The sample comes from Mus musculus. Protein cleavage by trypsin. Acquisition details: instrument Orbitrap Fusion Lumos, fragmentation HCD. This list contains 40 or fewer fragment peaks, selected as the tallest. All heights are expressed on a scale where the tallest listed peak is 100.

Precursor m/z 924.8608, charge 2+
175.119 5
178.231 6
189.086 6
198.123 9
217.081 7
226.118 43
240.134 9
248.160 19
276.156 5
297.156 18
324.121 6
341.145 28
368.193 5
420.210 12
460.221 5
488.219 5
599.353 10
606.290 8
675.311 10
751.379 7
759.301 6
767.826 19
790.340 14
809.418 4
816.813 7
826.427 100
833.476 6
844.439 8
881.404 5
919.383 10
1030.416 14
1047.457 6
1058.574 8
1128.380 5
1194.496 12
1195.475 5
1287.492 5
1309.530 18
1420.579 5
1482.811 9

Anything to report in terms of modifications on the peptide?
Yes, record phosphorylation on S10.

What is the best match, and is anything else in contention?
SEPQDFQEDS(ph)WGDTK (90%)

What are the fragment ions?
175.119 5 ?
178.231 6 ?
189.086 6 a2
198.123 9 ?
217.081 7 b2
226.118 43 ?
240.134 9 ?
248.160 19 y2
276.156 5 ?
297.156 18 ?
324.121 6 ?
341.145 28 int(PQD)
368.193 5 ?
420.210 12 y4
460.221 5 ?
488.219 5 ?
599.353 10 ?
606.290 8 y5
675.311 10 y6-98
751.379 7 ?
759.301 6 ?
767.826 19 y13-98^2
790.340 14 y7-98
809.418 4 ?
816.813 7 y13^2
826.427 100 ?
833.476 6 ?
844.439 8 ?
881.404 5 ?
919.383 10 y8-98
1030.416 14 ?
1047.457 6 y9-98
1058.574 8 ?
1128.380 5 y9-17
1194.496 12 y10-98
1195.475 5 ?
1287.492 5 ?
1309.530 18 y11-98
1420.579 5 ?
1482.811 9 ?

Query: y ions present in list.
y2, y4, y5 and y13.